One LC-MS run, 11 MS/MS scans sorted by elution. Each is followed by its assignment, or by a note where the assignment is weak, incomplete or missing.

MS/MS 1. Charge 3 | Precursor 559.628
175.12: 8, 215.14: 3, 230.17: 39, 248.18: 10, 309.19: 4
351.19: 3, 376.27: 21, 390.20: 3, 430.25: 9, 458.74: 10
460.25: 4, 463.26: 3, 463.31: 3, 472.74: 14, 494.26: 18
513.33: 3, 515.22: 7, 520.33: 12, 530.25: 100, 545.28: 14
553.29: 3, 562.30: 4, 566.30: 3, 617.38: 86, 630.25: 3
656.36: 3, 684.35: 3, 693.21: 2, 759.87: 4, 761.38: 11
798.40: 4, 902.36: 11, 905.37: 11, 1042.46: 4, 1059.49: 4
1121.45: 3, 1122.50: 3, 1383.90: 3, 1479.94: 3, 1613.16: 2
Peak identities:
* 376.27 = y1
* 463.31 = y2
* 520.33 = y3
* 617.38 = y4
* 309.19 = y4(2+)
* 566.30 = y8(2+)
* 430.25 = b2
* 545.28 = b3
* 351.19 = b4(2+)
* 472.74 = b6(2+)
* 1059.49 = b7
* 530.25 = b7(2+)
* 684.35 = b4-NH3
* 798.40 = b5-NH3
* 1042.46 = b7-NH3
* 553.29 = prec-H2O(3+)
* 515.22 = internal-EDRN
* 230.17 = tag ion
Candidates, best first: {"[+229.1629]-AEDRNEDPGSK[+229.1629] isolated at M+1": "99%"}

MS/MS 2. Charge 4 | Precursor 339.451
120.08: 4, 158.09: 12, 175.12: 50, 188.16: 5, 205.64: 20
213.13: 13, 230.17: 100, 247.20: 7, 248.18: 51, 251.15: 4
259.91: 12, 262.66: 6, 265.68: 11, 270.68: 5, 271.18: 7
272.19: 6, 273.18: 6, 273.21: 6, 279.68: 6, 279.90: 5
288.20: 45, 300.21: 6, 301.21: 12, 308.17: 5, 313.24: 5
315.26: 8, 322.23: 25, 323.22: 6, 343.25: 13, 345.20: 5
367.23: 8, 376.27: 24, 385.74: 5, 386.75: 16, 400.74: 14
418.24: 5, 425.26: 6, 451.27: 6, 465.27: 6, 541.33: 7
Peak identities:
* 175.12 = y1
* 288.20 = y2
* 425.26 = y3
* 213.13 = y3(2+)
* 279.68 = b3(2+)
* 400.74 = b5(2+)
* 465.27 = b6(2+)
* 158.09 = y1-NH3
* 271.18 = y2-NH3
* 541.33 = b3-NH3
* 270.68 = b3-H2O(2+)
* 230.17 = tag ion
Candidates, best first: {"[+229.1629]-RATLEEHLR isolated at M+1": "98%"}

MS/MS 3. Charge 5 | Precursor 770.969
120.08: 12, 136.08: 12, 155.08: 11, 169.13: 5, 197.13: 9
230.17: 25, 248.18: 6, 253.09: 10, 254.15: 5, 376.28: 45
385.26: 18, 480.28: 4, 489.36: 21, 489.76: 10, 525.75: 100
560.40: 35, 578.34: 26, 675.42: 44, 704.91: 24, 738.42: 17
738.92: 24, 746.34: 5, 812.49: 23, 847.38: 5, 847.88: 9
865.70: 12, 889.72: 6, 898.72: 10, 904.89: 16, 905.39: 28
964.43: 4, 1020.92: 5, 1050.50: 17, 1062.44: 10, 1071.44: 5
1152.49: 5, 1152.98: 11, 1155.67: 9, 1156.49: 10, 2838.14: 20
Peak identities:
* 376.28 = y1
* 489.36 = y2
* 560.40 = y3
* 675.42 = y4
* 812.49 = y5
* 480.28 = y6(2+)
* 1155.67 = y8
* 578.34 = y8(2+)
* 704.91 = y11(2+)
* 1050.50 = b7
* 525.75 = b7(2+)
* 746.34 = b11(2+)
* 847.38 = b13(2+)
* 904.89 = b14(2+)
* 1152.49 = b18(2+)
* 865.70 = b21(3+)
* 898.72 = b22(3+)
* 1062.44 = b17-NH3(2+)
* 155.08 = internal-PG
* 169.13 = internal-VP-CO
* 197.13 = internal-VP
* 253.09 = internal-HD
* 254.15 = internal-PGV
* 120.08 = F immonium
* 136.08 = Y immonium
* 230.17 = tag ion
* 847.88 = b13(2+) iso1
* 905.39 = b14(2+) iso1
* 1152.98 = b18(2+) iso1
Candidates, best first: {"[+229.1629]-GC[+57.0215]GQRFDPETNSDDAC[+57.0215]TYHPGVPVFHDALK[+229.1629] isolated at M+2": "90%"}

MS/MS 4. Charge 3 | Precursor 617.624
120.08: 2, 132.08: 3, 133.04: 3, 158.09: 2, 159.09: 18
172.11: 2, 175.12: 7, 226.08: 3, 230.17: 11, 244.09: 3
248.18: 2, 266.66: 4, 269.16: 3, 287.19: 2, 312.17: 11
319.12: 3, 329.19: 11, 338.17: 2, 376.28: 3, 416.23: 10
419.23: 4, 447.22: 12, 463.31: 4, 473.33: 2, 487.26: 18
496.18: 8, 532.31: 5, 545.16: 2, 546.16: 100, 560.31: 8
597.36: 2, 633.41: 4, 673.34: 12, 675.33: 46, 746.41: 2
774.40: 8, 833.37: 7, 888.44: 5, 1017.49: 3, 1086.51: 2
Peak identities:
* 175.12 = y1
* 329.19 = y3
* 416.23 = y4
* 487.26 = y5
* 673.34 = y6
* 833.37 = y7
* 287.19 = b1
* 447.22 = b2
* 560.31 = b3
* 675.33 = b4
* 774.40 = b5
* 888.44 = b6
* 1017.49 = b7
* 158.09 = y1-NH3
* 312.17 = y3-NH3
* 419.23 = a2
* 532.31 = a3
* 746.41 = a5
* 226.08 = internal-NE-H2O
* 244.09 = internal-NE
* 133.04 = C(cam) immonium
* 159.09 = W immonium
* 230.17 = tag ion
Candidates, best first: {"[+229.1629]-GC[+57.0215]IDVNEC[+57.0215]WASPGR isolated at M+1": "99%"}

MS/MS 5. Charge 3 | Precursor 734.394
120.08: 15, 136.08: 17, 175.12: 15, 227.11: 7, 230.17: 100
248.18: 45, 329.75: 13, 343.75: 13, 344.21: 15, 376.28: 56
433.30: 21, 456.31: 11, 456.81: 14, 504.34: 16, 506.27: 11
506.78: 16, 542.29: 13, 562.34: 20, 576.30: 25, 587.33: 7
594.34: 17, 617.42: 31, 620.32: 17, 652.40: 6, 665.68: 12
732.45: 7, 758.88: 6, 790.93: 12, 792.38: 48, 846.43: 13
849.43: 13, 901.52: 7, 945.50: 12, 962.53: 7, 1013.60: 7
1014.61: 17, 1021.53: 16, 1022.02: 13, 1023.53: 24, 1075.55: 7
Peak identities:
* 376.28 = y1
* 504.34 = y2
* 617.42 = y3
* 732.45 = y4
* 790.93 = y11(2+)
* 344.21 = b1
* 620.32 = b3
* 962.53 = b6
* 792.38 = b11(2+)
* 846.43 = b5-NH3
* 945.50 = b6-NH3
* 120.08 = F immonium
* 230.17 = tag ion
Candidates, best first: {"[+229.1629]-NFESRVEFTEDLQK[+229.1629] isolated at M+1": "99%"}

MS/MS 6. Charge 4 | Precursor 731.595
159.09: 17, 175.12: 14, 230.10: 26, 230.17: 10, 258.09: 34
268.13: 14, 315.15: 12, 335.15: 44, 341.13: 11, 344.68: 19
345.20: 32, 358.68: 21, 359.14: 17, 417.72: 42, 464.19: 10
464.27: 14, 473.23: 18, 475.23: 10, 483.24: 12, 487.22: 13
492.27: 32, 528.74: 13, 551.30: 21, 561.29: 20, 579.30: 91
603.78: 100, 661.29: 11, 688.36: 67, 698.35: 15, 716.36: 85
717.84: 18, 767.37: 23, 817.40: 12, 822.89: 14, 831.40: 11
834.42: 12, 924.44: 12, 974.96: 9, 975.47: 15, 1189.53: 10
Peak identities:
* 175.12 = y1
* 335.15 = y2
* 464.19 = y3
* 834.42 = y6
* 417.72 = y6(2+)
* 475.23 = y7(2+)
* 603.78 = y10(2+)
* 661.29 = y11(2+)
* 717.84 = y12(2+)
* 767.37 = y13(2+)
* 831.40 = y14(2+)
* 924.44 = y15(2+)
* 974.96 = y16(2+)
* 345.20 = b1
* 492.27 = b2
* 579.30 = b3
* 716.36 = b4
* 358.68 = b4(2+)
* 487.22 = b6(2+)
* 817.40 = y6-NH3
* 1189.53 = y10-NH3
* 822.89 = y14-NH3(2+)
* 561.29 = b3-H2O
* 698.35 = b4-H2O
* 528.74 = b7-H2O(2+)
* 464.27 = a2
* 551.30 = a3
* 688.36 = a4
* 230.10 = internal-PC[+57.0215]-CO
* 258.09 = internal-PC[+57.0215]
* 315.15 = internal-WQ
* 341.13 = internal-PC[+57.0215]T-H2O
* 359.14 = internal-PC[+57.0215]T
* 159.09 = W immonium
* 230.17 = tag ion
* 975.47 = y16(2+) iso1
Candidates, best first: {"[+229.1629]-DFSHPC[+57.0215]TWQVLDGAEDTLREC[+57.0215]R isolated at M+2": "99%"}

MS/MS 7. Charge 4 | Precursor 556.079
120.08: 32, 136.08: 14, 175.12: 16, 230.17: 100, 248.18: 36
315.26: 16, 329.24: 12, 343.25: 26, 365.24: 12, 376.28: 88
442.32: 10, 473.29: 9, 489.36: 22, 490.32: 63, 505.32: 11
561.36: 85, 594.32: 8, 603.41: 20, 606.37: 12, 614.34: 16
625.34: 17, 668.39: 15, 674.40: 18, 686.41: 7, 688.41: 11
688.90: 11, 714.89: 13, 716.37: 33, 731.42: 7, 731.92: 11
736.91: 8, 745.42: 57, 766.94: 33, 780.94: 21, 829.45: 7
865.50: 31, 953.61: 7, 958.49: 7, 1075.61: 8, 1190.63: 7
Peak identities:
* 376.28 = y1
* 561.36 = y3
* 343.25 = b1
* 490.32 = b2
* 603.41 = b3
* 865.50 = b5
* 745.42 = b11(2+)
* 780.94 = b12(2+)
* 473.29 = y2-NH3
* 1075.61 = b7-NH3
* 736.91 = b11-NH3(2+)
* 315.26 = a1
* 120.08 = F immonium
* 230.17 = tag ion
Candidates, best first: {"[+229.1629]-IFIFDARPSVNAVANK[+229.1629] isolated at M+1": "99%"}

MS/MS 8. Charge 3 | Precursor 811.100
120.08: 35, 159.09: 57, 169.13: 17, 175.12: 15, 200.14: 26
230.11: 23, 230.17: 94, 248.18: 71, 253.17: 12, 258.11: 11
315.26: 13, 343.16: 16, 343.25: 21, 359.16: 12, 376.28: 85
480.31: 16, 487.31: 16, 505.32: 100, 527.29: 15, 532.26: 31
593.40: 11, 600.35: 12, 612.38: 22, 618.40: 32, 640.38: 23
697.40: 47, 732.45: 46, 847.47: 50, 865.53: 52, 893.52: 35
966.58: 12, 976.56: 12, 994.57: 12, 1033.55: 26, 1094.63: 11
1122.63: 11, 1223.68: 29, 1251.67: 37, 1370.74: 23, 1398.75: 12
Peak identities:
* 376.28 = y1
* 505.32 = y2
* 253.17 = y2(2+)
* 618.40 = y3
* 732.45 = y4
* 847.47 = y5
* 1033.55 = y6
* 527.29 = b4
* 640.38 = b5
* 697.40 = b6
* 893.52 = b8
* 994.57 = b9
* 1122.63 = b10
* 1251.67 = b11
* 1398.75 = b12
* 487.31 = y2-H2O
* 976.56 = b9-H2O
* 612.38 = a5
* 865.53 = a8
* 966.58 = a9
* 1094.63 = a10
* 1223.68 = a11
* 1370.74 = a12
* 230.11 = internal-TQ
* 258.11 = internal-EQ
* 343.16 = internal-DNL
* 359.16 = internal-TQE
* 120.08 = F immonium
* 159.09 = W immonium
* 230.17 = tag ion
Candidates, best first: {"LREQLGPVTQEFWDNLEK[+229.1629]": "99%"}

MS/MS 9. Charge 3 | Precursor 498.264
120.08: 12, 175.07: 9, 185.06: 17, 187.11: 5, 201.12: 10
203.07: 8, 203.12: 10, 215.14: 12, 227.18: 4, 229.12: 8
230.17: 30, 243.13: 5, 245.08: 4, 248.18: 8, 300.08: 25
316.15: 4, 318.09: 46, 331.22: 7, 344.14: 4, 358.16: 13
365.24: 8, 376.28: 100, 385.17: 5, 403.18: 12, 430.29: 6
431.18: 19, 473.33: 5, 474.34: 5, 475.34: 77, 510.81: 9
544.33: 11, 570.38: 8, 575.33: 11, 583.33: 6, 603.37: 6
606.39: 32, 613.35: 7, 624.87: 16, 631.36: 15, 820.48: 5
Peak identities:
* 376.28 = y1
* 475.34 = y2
* 606.39 = y3
* 820.48 = y5
* 203.07 = b2
* 318.09 = b3
* 431.18 = b4
* 185.06 = b2-H2O
* 300.08 = b3-H2O
* 175.07 = a2
* 403.18 = a4
* 201.12 = internal-DI-CO
* 215.14 = internal-IE-CO
* 227.18 = internal-II
* 229.12 = internal-DI
* 243.13 = internal-IE
* 245.08 = internal-ED
* 316.15 = internal-SDI
* 344.14 = internal-EDV
* 358.16 = internal-IED
* 230.17 = tag ion
Candidates, best first: {"DSDIIEDVMVK[+229.1629]": "99%"}

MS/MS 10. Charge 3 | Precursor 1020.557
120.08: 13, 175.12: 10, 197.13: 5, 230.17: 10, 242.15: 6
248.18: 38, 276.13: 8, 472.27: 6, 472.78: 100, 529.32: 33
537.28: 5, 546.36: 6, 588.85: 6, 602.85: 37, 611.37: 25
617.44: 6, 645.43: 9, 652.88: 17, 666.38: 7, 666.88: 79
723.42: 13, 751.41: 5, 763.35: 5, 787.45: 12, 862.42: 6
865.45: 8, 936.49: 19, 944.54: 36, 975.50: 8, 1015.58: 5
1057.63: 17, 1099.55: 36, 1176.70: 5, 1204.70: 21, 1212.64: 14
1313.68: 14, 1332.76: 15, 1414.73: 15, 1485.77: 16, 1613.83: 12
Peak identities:
* 175.12 = y1
* 944.54 = y8
* 472.78 = y8(2+)
* 1057.63 = y9
* 529.32 = y9(2+)
* 120.08 = F immonium
* 230.17 = tag ion
Candidates, best first: {"[+229.1629]-RADIQLNSFGFYTNGSLEVELSVLR isolated at M+2": "25%"}

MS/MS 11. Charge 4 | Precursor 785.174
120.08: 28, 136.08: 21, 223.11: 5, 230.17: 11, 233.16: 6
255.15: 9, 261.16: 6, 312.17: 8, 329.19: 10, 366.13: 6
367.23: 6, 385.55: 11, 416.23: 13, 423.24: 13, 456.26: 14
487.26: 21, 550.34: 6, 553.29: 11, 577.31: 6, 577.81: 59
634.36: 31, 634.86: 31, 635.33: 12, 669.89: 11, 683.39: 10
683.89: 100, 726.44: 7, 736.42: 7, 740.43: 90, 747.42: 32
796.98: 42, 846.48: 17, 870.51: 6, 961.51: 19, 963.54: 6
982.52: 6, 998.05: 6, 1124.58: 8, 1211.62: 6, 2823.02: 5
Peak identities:
* 329.19 = y3
* 416.23 = y4
* 487.26 = y5
* 747.42 = y7
* 846.48 = y8
* 961.51 = y9
* 1124.58 = y10
* 1211.62 = y11
* 367.23 = b1
* 553.29 = b3
* 577.81 = b6(2+)
* 385.55 = b6(3+)
* 634.36 = b7(2+)
* 423.24 = b7(3+)
* 683.89 = b8(2+)
* 456.26 = b8(3+)
* 740.43 = b9(2+)
* 796.98 = b10(2+)
* 870.51 = b11(2+)
* 963.54 = b13(2+)
* 255.15 = y2-NH3
* 312.17 = y3-NH3
* 998.05 = b14-H2O(2+)
* 233.16 = internal-LF-CO
* 261.16 = internal-LF
* 366.13 = internal-DSY
* 120.08 = F immonium
* 136.08 = Y immonium
* 230.17 = tag ion
* 634.86 = b7(2+) iso1
Candidates, best first: {"[+229.1629]-HADK[+229.1629]EDLVILFADSYDVLFASGPR isolated at M+1": "99%"}

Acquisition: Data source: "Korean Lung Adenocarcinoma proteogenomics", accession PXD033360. The sample was obtained from Homo sapiens. Conditions of this sample: material: lung tissue; clinical group: never-smoker lung adenocarcinoma without EGFR or ALK alteration; extract: tryptic peptides, high-pH reversed-phase fraction, global proteome; fraction: 7. Digestion protease: trypsin. How were the spectra acquired? On Q Exactive, using HCD.